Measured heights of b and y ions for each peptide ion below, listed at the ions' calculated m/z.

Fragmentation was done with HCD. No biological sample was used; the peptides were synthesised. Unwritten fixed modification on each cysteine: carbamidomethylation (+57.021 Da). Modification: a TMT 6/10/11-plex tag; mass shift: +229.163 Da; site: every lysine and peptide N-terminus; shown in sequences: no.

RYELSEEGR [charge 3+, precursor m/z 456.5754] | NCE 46
pk 175.12 71 y1+
pk 193.64 39 b1++
pk 232.14 100 y2+
pk 275.17 4 b2++
pk 339.69 66 b3++
pk 361.18 49 y3+
pk 386.27 11 b1+
pk 396.23 13 b4++
pk 439.75 18 b5++
pk 490.23 13 y4+
pk 549.33 5 b2+
pk 577.26 62 y5+
pk 678.38 12 b3+
pk 690.34 22 y6+
pk 791.46 3 b4+
pk 819.38 10 y7+
pk 878.49 4 b5+
pk 982.45 11 y8+

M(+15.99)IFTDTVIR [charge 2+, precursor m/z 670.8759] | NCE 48
pk 175.12 100 y1+
pk 288.20 13 y2+
pk 377.21 11 b1+
pk 387.27 15 y3+
pk 488.32 72 y4+
pk 490.29 7 b2+
pk 603.35 25 y5+
pk 637.36 3 b3+
pk 704.39 4 y6+
pk 851.46 5 y7+
pk 853.43 2 b5+
pk 964.55 4 y8+

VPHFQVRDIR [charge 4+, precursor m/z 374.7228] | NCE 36
pk 175.12 22 y1+
pk 282.18 9 b3++
pk 288.20 37 y2+
pk 329.24 100 b1+
pk 329.70 3 y5++
pk 355.71 2 b4++
pk 357.53 4 y8+++
pk 389.88 1 y9+++
pk 393.73 7 y6++
pk 403.23 8 y3+
pk 419.74 3 b5++
pk 426.29 12 b2+
pk 467.27 36 y7++
pk 535.80 11 y8++
pk 563.35 7 b3+
pk 584.32 4 y9++
pk 710.42 1 b4+

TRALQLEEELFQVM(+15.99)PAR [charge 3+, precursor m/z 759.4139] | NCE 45
pk 175.12 68 y1+
pk 244.16 21 b2++
pk 246.16 4 y2+
pk 279.68 8 b3++
pk 331.22 11 b1+
pk 336.22 9 b4++
pk 343.21 45 y3+
pk 400.25 41 b5++
pk 456.80 17 b6++
pk 487.32 9 b2+
pk 490.24 2 y4+
pk 521.32 63 b7++
pk 558.36 4 b3+
pk 585.84 68 b8++
pk 589.31 3 y5+
pk 650.36 100 b9++
pk 671.44 13 b4+
pk 706.90 22 b10++
pk 780.44 4 b11++
pk 799.50 18 b5+
pk 912.58 4 b6+
pk 1041.63 11 b7+
pk 1170.67 9 b8+
pk 1299.71 11 b9+